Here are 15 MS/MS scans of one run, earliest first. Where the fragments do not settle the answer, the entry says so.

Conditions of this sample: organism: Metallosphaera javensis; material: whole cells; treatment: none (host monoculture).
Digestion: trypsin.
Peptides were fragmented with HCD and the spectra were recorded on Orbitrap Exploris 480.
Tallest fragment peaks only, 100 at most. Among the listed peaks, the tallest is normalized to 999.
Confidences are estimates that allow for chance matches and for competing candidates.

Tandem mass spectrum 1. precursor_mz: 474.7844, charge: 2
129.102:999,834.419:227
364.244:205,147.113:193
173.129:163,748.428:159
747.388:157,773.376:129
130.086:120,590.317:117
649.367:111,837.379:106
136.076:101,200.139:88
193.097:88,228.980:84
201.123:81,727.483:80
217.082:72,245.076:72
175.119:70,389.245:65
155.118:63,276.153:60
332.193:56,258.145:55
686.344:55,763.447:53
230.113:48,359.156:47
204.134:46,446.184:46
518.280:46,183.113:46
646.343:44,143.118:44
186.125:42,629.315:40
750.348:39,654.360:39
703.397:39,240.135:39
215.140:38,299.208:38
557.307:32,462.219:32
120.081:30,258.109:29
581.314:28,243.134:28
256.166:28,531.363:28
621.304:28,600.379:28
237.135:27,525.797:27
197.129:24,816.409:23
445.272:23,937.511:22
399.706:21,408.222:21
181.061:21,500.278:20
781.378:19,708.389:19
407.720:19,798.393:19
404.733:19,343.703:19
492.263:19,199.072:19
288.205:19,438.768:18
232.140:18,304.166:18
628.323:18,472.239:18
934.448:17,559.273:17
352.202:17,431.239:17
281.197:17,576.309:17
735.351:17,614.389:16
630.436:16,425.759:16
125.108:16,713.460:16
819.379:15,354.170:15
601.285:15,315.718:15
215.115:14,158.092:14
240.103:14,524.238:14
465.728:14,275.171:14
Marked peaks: y1 = 147.113; y2 = 204.134; y3 = 275.171; y4 = 332.193; y5 = 445.272; y7 = 649.367; y8 = 748.428; y9 2+ = 438.768; b2 = 200.139; b3 = 299.208; y1-H2O = 129.102; y1-NH3 = 130.086; y2-H2O = 186.125; y3-NH3 = 258.145; b2-NH3 = 183.113; b3-H2O = 281.197; imm F = 120.081
Putative peptide: AKVGFIGAGK with an M+1 precursor (fairly high)
Matched intensity: 36%; Residues the ladder does not order: G4-F5

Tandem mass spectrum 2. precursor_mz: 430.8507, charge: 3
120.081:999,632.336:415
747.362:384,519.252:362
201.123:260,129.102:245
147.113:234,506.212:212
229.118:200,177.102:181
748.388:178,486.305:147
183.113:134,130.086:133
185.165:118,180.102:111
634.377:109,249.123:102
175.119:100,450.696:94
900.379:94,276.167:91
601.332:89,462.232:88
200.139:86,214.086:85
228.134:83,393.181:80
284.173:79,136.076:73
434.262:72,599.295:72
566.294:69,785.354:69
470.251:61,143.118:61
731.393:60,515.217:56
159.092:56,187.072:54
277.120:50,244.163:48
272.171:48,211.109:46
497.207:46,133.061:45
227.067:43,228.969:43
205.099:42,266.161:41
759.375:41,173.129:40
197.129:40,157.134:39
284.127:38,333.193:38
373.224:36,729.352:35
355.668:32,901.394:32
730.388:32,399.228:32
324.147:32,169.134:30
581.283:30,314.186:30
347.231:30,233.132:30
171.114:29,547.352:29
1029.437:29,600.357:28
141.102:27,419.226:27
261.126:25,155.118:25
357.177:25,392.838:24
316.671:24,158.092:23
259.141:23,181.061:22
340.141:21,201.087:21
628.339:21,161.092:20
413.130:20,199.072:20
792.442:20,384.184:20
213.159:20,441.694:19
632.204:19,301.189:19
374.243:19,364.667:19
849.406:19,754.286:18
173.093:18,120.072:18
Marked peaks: y1 = 147.113; y2 = 284.173; y3 = 470.251; y4 = 599.295; y5 2+ = 364.667; y6 = 785.354; y6 2+ = 393.181; y7 = 900.379; y7 2+ = 450.696; y8 = 1029.437; y8 2+ = 515.217; y9 3+ = 392.838; y1-H2O = 129.102; y1-NH3 = 130.086; y2-H2O = 266.161; y4-H2O = 581.283; y5-H2O 2+ = 355.668; y6-H2O 2+ = 384.184; y7-H2O 2+ = 441.694; y8-H2O 2+ = 506.212; imm F = 120.081; imm W = 159.092
Putative peptide: GGFEN[Deamidated]GEEWHK (high)
Matched intensity: 34%; Residues the ladder does not order: none

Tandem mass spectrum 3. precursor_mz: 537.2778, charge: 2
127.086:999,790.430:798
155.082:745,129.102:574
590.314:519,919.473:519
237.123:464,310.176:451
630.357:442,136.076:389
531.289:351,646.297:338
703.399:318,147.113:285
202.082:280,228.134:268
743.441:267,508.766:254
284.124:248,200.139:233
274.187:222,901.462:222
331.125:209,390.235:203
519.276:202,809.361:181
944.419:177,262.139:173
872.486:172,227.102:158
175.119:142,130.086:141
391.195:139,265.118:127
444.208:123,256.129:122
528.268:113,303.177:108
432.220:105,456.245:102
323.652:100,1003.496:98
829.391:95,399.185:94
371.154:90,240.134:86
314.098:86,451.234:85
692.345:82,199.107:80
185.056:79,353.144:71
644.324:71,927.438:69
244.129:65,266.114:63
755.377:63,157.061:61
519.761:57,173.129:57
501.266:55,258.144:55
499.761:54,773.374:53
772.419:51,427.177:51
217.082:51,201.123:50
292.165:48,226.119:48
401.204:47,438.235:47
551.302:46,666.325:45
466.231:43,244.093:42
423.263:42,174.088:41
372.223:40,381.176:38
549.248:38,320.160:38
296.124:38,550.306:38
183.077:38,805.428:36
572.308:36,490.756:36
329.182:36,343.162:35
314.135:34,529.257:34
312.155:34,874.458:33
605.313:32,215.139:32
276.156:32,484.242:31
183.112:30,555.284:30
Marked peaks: y1 = 147.113; y2 = 262.139; y3 = 390.235; y4 = 519.276; y5 = 590.314; y6 = 703.399; y7 = 790.430; y8 = 919.473; y9 2+ = 508.766; b2 = 155.082; b3 = 284.124; b4 = 371.154; b5 = 484.242; b9 = 927.438; y1-H2O = 129.102; y1-NH3 = 130.086; y2-H2O = 244.129; y3-H2O = 372.223; y4-H2O = 501.266; y5-H2O = 572.308; y7-H2O = 772.419; y8-H2O = 901.462; y8-H2O 2+ = 451.234; y9-H2O 2+ = 499.761; b3-H2O = 266.114; b4-H2O = 353.144; b5-H2O = 466.231; a2 = 127.086; a3 = 256.129; a4 = 343.162; a5 = 456.245; p-H2O 2+ = 528.268; internal-SL-CO = 173.129; internal-SL-H2O = 183.112; internal-PE-CO = 199.107; internal-SL = 201.123; internal-ES = 217.082; internal-PE = 227.102; internal-EK-H2O = 240.134; internal-EK = 258.144; internal-PES-H2O = 296.124; internal-PES = 314.135; internal-AEK = 329.182; internal-ESLA = 401.204; internal-AEKD = 444.208
Putative peptide: GPESLAEKDK (high)
Matched intensity: 54%; Specificity: one end was not made by the enzyme; Residues the ladder does not order: none

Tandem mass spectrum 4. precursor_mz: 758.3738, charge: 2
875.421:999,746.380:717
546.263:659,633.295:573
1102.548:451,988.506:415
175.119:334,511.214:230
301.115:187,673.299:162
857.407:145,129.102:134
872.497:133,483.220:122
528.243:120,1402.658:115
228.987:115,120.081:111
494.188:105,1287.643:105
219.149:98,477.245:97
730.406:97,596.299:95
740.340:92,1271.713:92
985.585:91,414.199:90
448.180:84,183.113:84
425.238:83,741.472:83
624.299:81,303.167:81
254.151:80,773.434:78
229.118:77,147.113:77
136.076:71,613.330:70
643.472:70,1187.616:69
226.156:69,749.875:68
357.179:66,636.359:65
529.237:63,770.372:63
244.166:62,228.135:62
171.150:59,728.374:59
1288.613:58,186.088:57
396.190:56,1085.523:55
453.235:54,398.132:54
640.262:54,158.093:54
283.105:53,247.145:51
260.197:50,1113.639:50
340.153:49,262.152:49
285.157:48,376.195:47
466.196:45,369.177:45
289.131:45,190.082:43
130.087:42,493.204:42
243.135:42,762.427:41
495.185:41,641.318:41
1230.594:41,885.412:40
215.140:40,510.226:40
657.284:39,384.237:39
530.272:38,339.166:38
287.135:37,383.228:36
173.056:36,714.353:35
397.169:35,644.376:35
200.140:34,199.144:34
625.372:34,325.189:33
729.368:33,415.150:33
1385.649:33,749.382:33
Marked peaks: y1 = 175.119; y5 = 746.380; y6 = 875.421; y7 = 988.506; y9 = 1102.548; y11 = 1288.613; y12 2+ = 673.299; y13 = 1402.658; b3 = 228.135; b4 = 285.157; b5 = 414.199; b7 = 528.243; b8 = 641.318; b9 = 770.372; y1-NH3 = 158.093; y6-H2O = 857.407; y9-NH3 = 1085.523; b5-H2O = 396.190; b7-H2O = 510.226; a3 = 200.140; a8 = 613.330; internal-GGGE = 301.115; internal-EGGL = 357.179; imm F = 120.081; imm Y = 136.076
Putative peptide: LGGGEGGLEYFFNR (fairly high)
Matched intensity: 44%; Specificity: one end was not made by the enzyme; Residues the ladder does not order: Y10-N13

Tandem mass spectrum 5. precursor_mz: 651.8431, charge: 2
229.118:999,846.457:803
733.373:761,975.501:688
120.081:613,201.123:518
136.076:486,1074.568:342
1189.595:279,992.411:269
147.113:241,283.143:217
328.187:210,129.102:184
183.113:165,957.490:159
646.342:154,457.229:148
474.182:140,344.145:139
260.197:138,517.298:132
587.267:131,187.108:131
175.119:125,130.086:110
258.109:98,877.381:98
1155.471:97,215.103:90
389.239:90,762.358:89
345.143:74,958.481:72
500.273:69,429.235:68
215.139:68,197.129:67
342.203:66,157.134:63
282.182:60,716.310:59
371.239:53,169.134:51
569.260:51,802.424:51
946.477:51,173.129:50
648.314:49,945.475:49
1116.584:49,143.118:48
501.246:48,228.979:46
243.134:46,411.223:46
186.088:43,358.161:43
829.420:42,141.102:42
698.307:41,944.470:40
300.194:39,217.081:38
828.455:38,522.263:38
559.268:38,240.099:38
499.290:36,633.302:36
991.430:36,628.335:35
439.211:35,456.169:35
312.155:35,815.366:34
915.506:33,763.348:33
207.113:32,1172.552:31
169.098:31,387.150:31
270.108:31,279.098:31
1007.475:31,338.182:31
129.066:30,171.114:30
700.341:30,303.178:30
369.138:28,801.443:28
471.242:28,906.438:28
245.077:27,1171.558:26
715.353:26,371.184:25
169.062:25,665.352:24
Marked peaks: none made
Putative peptide: unknown

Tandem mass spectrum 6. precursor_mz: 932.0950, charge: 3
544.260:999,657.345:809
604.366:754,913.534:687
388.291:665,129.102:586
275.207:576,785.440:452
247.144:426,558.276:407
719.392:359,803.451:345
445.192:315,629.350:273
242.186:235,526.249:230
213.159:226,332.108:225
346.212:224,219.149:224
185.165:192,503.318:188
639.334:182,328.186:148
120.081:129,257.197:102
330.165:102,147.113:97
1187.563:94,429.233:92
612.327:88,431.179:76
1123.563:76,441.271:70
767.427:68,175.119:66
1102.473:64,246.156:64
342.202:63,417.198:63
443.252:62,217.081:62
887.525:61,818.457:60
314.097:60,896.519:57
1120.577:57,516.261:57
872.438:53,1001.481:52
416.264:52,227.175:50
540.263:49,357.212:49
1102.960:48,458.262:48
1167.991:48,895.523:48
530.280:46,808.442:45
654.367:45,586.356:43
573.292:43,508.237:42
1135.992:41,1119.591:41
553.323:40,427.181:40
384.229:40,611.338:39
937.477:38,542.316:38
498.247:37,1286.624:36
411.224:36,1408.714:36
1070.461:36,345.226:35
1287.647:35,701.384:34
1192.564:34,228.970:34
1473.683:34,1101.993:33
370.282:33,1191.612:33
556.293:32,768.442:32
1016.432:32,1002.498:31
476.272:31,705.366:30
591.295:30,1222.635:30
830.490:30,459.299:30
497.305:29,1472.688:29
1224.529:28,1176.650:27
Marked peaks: y1 = 175.119; y2 = 246.156; y3 = 345.226; y4 = 416.264; y5 = 553.323; y6 = 654.367; y8 = 872.438; y9 = 1001.481; y10 = 1187.563; y11 = 1286.624; y13 = 1472.688; b2 = 247.144; b3 = 346.212; b4 = 459.299; b22 2+ = 1224.529; y8-CH4SO = 808.442; y10-CH4SO = 1123.563; y11-CH4SO = 1222.635; b6-H2O = 629.350; a2 = 219.149; imm F = 120.081; y13 13C = 1473.683
Putative peptide: VFVIMGDGEQDEGEVWEAM[Oxidation]THAVAR with an M+2 precursor (low); VFVIMGDGEQ[Deamidated]DEGEVWEAM[Oxidation]THAVAR with an M+1 precursor (very low)

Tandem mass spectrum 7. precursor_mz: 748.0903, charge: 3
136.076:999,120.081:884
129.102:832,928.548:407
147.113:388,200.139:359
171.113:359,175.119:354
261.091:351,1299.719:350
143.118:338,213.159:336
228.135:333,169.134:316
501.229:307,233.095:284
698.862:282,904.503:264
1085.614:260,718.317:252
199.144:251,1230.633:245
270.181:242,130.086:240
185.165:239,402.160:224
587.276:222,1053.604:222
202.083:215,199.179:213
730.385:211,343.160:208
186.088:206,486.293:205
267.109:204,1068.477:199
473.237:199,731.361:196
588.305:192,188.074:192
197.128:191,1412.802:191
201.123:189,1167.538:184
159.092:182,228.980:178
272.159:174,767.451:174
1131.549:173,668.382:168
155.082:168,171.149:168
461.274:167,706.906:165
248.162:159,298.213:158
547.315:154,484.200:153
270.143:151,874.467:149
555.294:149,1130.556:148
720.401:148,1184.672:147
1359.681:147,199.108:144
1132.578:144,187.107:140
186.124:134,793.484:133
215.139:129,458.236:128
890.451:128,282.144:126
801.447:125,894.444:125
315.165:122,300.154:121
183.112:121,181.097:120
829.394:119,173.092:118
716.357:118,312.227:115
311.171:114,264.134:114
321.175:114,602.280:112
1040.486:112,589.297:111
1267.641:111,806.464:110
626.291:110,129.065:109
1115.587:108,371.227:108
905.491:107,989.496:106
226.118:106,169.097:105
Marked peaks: y1 = 147.113; y3 = 321.175; y10 = 928.548; y14 = 1299.719; y15 = 1412.802; y15 2+ = 706.906; b2 = 261.091; b7 = 730.385; b19 2+ = 904.503; y1-H2O = 129.102; y1-NH3 = 130.086; a2 = 233.095
Putative peptide: METAVVVVIGADKPGIVAGISSK with an M+1 precursor (medium)

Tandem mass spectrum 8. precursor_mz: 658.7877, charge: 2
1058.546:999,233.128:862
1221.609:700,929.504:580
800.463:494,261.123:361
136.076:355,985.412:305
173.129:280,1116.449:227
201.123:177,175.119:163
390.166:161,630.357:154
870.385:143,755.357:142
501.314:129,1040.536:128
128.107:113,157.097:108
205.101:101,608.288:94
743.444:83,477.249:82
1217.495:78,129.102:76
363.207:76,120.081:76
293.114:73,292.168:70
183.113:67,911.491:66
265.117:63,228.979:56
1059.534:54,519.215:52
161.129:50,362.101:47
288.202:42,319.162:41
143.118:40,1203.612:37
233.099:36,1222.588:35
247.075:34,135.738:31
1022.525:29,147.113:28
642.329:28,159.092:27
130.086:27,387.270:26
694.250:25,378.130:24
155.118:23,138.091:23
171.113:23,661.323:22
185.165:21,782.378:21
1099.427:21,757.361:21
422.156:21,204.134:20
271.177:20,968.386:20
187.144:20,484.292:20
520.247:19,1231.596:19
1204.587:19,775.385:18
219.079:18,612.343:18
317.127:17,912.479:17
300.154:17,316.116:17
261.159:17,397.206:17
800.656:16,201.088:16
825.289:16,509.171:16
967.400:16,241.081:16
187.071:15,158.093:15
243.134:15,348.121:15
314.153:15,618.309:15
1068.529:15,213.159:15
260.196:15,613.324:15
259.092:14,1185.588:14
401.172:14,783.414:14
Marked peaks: none made
Putative peptide: no reliable match

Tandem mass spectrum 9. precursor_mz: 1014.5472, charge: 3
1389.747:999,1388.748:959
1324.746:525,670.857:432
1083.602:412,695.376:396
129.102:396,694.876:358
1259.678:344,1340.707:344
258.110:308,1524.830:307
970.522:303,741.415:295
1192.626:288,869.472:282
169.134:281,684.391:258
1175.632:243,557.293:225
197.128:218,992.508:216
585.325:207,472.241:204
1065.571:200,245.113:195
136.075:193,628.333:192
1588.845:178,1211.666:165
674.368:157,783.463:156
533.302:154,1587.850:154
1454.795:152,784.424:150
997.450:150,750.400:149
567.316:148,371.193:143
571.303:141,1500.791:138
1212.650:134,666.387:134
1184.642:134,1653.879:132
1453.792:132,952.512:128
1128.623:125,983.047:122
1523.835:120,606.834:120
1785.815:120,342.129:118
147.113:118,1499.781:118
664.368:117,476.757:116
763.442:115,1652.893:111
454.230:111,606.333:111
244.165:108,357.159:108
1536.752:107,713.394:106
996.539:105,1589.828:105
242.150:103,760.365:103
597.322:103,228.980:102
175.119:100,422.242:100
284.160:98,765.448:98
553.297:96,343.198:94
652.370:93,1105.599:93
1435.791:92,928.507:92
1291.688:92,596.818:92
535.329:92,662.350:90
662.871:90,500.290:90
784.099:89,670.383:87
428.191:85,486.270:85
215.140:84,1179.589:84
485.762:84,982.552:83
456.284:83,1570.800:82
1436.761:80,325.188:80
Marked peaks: y1 = 147.113; b5 = 557.293; b6 = 628.333; b7 = 741.415; b8 = 869.472; b9 = 970.522; b9 2+ = 485.762; b10 = 1083.602; b11 = 1211.666; b11 2+ = 606.333; b12 = 1340.707; b12 2+ = 670.857; b13 = 1453.792; b14 = 1524.830; b15 = 1652.893; y1-H2O = 129.102; b9-H2O = 952.512; b9-H2O 2+ = 476.757; b10-H2O 2+ = 533.302; b12-NH3 2+ = 662.350; b13-H2O = 1435.791; b13-NH3 = 1436.761; internal-LQT-H2O = 325.188; internal-LQT = 343.198; internal-IQE = 371.193; internal-LQTI = 456.284; internal-TIQE = 472.241; b11 2+ 13C = 606.834; b13 13C = 1454.795
Putative peptide: KAEEVALQTIQEIAQPISIN[Deamidated]DVELMKK with an M+2 precursor (medium); KAEEVALQTIQEIAQ[Deamidated]PISINDVELMKK with an M+2 precursor (very low)

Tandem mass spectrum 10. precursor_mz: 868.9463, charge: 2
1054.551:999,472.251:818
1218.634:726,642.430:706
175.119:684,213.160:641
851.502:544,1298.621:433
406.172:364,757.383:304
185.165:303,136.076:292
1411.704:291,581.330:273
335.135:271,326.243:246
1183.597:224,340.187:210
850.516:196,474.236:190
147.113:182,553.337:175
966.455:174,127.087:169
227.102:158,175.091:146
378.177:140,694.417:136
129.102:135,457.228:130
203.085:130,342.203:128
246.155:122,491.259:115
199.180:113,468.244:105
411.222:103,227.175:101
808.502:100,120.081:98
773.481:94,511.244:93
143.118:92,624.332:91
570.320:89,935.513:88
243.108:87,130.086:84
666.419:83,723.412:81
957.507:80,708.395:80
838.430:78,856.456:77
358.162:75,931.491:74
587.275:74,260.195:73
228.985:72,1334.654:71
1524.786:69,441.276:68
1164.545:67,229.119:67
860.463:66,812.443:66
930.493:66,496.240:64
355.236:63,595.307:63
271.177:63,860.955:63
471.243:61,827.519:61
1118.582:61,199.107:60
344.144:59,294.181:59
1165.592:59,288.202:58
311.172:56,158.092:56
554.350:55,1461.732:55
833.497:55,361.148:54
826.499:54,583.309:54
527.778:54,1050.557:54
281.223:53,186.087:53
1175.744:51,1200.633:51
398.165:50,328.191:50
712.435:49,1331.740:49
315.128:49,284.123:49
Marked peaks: none made
Putative peptide: unknown

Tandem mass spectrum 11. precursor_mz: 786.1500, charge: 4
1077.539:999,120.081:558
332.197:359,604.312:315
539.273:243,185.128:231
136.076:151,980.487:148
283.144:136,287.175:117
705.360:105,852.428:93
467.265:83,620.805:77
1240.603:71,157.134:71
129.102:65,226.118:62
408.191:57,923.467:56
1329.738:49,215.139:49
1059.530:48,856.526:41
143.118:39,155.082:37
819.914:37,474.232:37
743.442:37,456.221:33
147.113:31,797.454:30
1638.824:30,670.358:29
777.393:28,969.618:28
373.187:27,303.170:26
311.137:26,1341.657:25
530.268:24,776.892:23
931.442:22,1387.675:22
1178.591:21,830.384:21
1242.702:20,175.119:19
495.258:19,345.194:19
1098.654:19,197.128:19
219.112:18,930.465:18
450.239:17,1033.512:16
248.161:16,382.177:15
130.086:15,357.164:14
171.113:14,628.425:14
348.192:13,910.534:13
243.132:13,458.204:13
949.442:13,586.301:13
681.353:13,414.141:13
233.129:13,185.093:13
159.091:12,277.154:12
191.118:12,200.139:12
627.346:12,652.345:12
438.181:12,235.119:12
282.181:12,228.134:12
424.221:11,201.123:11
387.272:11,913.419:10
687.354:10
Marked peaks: y1 = 147.113; y6 = 930.465; y7 = 1077.539; y7 2+ = 539.273; y8 = 1178.591; y9 = 1341.657; y12 = 1638.824; y12 2+ = 819.914; b6 = 627.346; b8 = 797.454; b9 = 910.534; y1-H2O = 129.102; y1-NH3 = 130.086; y7-H2O = 1059.530; y7-H2O 2+ = 530.268; b2-H2O = 226.118; b5-NH3 2+ = 277.154; internal-IG-CO = 143.118; internal-IG = 171.113; internal-PS = 185.093; internal-NI-CO = 200.139; internal-SI = 201.123; internal-NI = 228.134; internal-FY-CO = 283.144; internal-FY = 311.137; imm F = 120.081; imm Y = 136.076; imm W = 159.091
Putative peptide: DKVNIGLGIQGGMGYPSIYTFYEK[Methyl]YWK (very low); DKVNIGLGIQGGMGYPSIYTFYE[Methyl]KYWK (very low)

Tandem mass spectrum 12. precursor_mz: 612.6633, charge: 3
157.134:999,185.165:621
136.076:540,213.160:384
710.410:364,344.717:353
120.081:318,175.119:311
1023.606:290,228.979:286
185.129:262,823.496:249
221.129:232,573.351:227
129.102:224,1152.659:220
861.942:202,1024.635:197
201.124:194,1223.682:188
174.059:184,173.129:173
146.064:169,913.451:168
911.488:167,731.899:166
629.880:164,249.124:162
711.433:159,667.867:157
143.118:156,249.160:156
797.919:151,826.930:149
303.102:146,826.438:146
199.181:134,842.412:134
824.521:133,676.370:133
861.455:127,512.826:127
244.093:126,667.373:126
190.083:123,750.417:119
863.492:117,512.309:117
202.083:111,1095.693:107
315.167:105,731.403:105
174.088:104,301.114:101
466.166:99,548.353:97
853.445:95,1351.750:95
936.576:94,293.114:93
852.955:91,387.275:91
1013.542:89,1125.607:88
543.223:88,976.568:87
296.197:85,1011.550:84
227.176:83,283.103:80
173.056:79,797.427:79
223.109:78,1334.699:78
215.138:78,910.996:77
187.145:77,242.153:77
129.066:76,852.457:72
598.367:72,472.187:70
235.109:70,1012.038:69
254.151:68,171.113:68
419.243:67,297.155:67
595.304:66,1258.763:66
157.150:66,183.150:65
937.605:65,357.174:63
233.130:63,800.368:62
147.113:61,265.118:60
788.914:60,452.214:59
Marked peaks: y1 = 175.119; y3 = 387.275; y4 = 573.351; y5 = 710.410; y6 = 823.496; y7 = 936.576; y8 = 1023.606; y8 2+ = 512.309; y9 = 1152.659; y10 = 1223.682; y11 = 1351.750; y11 2+ = 676.370; y13 2+ = 797.919; y14 2+ = 826.438; b2 = 185.129; b3 = 242.153; b4 = 357.174; y11-NH3 = 1334.699; y11-H2O 2+ = 667.373; y11-NH3 2+ = 667.867; y12-H2O 2+ = 731.403; y12-NH3 2+ = 731.899; y13-H2O 2+ = 788.914; a2 = 157.134; internal-GN[Deamidated]Q = 301.114
Putative peptide: ALGN[Deamidated]QQAESILHWLVR (fairly high); ALGNQ[Deamidated]QAESILHWLVR (very low)
Matched intensity: 33%; Residues the ladder does not order: A1-L2, L14-V15

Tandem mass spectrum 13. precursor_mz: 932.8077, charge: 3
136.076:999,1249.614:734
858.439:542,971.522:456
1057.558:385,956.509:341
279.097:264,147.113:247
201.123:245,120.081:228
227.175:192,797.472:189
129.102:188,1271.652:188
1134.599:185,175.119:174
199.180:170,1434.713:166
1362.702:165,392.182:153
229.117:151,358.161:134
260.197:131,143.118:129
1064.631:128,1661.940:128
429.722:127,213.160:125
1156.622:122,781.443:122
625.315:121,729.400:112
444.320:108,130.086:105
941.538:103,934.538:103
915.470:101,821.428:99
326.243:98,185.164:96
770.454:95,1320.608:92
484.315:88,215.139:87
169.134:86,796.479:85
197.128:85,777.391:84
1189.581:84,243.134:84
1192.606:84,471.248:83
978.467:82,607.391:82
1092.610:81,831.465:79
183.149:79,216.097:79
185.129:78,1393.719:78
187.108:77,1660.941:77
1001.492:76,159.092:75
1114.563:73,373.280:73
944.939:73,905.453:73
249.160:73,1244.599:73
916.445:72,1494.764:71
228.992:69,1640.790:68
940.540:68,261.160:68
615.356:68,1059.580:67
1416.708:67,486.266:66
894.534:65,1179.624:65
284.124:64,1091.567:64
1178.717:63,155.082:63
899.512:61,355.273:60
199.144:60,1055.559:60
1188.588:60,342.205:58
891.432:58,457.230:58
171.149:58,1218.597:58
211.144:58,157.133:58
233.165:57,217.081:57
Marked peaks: y1 = 147.113; y2 = 260.197; y3 = 373.280; y4 = 444.320; y5 = 607.391; y6 = 770.454; y8 = 956.509; y9 = 1057.558; y10 = 1156.622; y11 = 1271.652; y12 = 1434.713; b3 = 355.273; b4 = 484.315; b5 = 615.356; b6 = 729.400; b7 = 858.439; b7 2+ = 429.722; b8 = 971.522; b8 2+ = 486.266; b9 = 1134.599; b10 = 1249.614; b10 2+ = 625.315; b11 = 1362.702; b13 = 1640.790; y1-H2O = 129.102; y1-NH3 = 130.086; y12-H2O = 1416.708; b3-H2O 2+ = 169.134; internal-AL-CO = 157.133; internal-AL = 185.129; internal-LV-CO = 185.164; internal-LL-CO = 199.180; internal-VT = 201.123; internal-LV = 213.160; internal-EI-CO = 215.139; internal-LL = 227.175; internal-VE = 229.117; internal-EI = 243.134; internal-YD = 279.097; internal-LVE = 342.205; internal-IYD = 392.182; imm Y = 136.076
Putative peptide: K[Methyl]LVEMNEIYDIYDVTGEYYALLK (fairly high)
Matched intensity: 62%; Residues the ladder does not order: K1-V3, G16-E17

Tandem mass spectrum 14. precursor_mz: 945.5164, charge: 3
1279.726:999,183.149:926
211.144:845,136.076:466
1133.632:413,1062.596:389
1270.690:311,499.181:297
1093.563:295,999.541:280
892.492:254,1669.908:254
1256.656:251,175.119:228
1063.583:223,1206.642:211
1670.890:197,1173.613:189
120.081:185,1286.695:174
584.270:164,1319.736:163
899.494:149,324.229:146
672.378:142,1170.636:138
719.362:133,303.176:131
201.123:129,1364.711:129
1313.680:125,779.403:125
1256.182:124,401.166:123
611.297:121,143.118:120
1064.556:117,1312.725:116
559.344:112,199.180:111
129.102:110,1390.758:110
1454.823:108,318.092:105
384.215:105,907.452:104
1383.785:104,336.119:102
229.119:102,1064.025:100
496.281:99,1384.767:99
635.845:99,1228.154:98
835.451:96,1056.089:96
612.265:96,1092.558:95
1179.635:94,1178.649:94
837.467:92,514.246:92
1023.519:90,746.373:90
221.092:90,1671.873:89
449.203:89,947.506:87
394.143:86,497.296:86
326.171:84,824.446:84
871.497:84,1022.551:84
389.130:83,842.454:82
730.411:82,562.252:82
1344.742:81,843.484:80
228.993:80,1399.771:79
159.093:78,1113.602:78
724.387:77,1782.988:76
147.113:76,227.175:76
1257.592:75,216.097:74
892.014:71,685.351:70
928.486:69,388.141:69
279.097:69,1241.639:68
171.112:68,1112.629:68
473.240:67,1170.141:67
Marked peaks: y1 = 175.119; y6 = 779.403; y7 = 892.492; y9 = 1062.596; y10 = 1133.632; y11 = 1270.690; y11 2+ = 635.845; y12 = 1383.785; y13 = 1454.823; y16 = 1669.908; y16 2+ = 835.451; y17 = 1782.988; y19 2+ = 999.541; y20 2+ = 1056.089; y21 2+ = 1112.629; y22 2+ = 1170.141; y24 2+ = 1256.182; y25 2+ = 1312.725; b2 = 211.144; b3 = 324.229; b5 = 496.281; b6 = 611.297; b7 = 724.387; b8 = 837.467; y18-NH3 2+ = 947.506; b17-H2O 2+ = 842.454; a2 = 183.149; internal-GGT = 216.097; internal-LGDD = 401.166; imm F = 120.081; y22 2+ 13C = 1170.636
Putative peptide: PLLGDDLISQIGGTALHAGIINFLTER (high)
Matched intensity: 41%; Specificity: one end was not made by the enzyme; Residues the ladder does not order: P1-L2, G4-D5, S9-Q10, G12-T14, G19-I20, N22-E26

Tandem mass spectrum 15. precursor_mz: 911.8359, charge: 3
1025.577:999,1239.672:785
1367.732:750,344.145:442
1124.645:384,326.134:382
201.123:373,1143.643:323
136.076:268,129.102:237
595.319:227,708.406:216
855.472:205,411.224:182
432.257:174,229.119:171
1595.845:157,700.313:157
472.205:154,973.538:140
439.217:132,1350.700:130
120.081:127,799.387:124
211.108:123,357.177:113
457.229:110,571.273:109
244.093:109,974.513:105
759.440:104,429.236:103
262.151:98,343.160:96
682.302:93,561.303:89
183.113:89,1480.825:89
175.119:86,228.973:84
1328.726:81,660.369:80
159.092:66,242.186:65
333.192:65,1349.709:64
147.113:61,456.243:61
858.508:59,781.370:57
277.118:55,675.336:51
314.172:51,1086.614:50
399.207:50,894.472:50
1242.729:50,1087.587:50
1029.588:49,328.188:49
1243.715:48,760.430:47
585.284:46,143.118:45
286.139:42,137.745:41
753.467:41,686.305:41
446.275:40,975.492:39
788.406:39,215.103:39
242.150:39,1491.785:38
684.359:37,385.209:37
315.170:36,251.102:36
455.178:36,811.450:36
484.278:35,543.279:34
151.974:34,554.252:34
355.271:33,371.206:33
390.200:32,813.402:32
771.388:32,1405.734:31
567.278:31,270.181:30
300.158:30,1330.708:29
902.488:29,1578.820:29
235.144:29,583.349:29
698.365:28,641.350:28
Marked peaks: none made
Putative peptide: not identified